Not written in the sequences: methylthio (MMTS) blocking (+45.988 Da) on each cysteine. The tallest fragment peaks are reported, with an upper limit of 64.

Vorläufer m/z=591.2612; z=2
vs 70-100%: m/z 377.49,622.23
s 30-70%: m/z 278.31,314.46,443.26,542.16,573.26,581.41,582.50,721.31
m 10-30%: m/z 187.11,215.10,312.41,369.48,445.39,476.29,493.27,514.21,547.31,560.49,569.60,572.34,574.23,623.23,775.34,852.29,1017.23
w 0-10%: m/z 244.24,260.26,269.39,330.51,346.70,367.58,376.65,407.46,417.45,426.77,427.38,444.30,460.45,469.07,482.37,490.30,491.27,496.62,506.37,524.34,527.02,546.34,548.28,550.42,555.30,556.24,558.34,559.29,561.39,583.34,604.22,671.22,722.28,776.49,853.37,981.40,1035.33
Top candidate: EAEMVEM[Oxidation]QAK
Reliability: secure
Other possibilities: -
Molecular formula: C47H80N12O19S2
Share of listed intensity explained: 39%
Bonds covered: 6 of 9
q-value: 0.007
Precursor neutral mass: 1180.508 Da
Assigned peaks:
622.23 → y5
582.50 → p-H2O 2+
721.31 → y6
542.16 → b5-H2O
443.26 → b4-H2O
476.29 → y4-NH3
852.29 → y7
493.27 → y4
1017.23 → b9-H2O
623.23 → y5 M+1
527.02 → y9 2+
722.28 → y6 M+1
491.27 → y8 2+
426.77 → y7 2+
444.30 → b4-H2O M+1
671.22 → b6-H2O
981.40 → y8
853.37 → y7 M+1
604.22 → y5-H2O

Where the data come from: Sample species: Bemisia tabaci. Experimental condition: material: whole adult insects; medium: cotton seedlings. Peptides were produced with trypsin as the protease. The peptides were measured on LTQ Orbitrap Velos. Fragments were measured at unit resolution, so match them within 0.5 m/z.